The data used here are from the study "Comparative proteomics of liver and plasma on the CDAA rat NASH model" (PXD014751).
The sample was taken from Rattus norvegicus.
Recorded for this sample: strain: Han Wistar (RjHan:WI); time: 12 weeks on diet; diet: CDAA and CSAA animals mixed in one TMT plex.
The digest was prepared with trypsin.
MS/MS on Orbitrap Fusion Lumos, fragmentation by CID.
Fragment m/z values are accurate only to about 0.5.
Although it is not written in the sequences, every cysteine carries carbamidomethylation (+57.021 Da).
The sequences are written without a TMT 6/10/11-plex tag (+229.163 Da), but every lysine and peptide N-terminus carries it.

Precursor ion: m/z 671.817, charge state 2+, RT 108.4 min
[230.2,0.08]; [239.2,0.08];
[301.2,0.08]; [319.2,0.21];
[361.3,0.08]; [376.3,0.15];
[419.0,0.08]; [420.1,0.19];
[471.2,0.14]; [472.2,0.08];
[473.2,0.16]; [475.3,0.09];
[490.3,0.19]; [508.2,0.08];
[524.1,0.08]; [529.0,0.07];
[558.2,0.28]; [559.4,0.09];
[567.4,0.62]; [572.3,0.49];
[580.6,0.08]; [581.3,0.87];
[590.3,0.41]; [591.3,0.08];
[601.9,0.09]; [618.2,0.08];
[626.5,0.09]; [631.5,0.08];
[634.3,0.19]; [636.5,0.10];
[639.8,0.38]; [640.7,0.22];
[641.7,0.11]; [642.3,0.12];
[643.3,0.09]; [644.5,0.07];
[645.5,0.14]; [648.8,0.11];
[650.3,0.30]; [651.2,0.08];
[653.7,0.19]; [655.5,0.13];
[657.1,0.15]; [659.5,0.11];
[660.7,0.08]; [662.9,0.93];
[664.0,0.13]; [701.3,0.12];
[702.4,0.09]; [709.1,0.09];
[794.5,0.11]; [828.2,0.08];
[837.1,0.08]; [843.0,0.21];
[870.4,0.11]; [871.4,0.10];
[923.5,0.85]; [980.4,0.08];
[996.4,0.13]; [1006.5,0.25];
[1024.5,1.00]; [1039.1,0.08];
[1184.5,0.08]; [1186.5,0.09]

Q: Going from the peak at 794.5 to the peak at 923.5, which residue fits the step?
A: The distance between the peaks is 129.0, which fits the residue mass of glutamate (E), 129.0.

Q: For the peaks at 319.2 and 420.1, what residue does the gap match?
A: The spacing comes out at 100.9. That corresponds to threonine (T), residue mass 101.0.

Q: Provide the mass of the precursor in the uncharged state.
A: The m/z less the proton mass (1.00728), all multiplied by 2, is 1341.619 Da.

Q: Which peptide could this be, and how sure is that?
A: GLAYCETHY
Probability: 0.99
Close rivals: -

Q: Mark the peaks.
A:
ion	m/z
y_2	319.2
y_3	420.1
y_5	709.1
y_8++	529.0
b_3	471.2
b_4	634.3
b_5	794.5
b_6	923.5
b_7	1024.5
b_8++	581.3
y_2-H2O	301.2
b_7-H2O	1006.5
p-H2O++	662.9

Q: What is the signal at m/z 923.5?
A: m/z 923.5 represents b_6, namely the first 6 residues (GLAYCE), charge 1+.

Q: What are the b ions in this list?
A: b3, b4, b5, b6, b7 and b8.

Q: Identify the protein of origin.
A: LIM and senescent cell antigen-like-containing domain protein (RGD1560732_predicted, A6K3T2), residues 317 to 325 (shared; other genes: 2).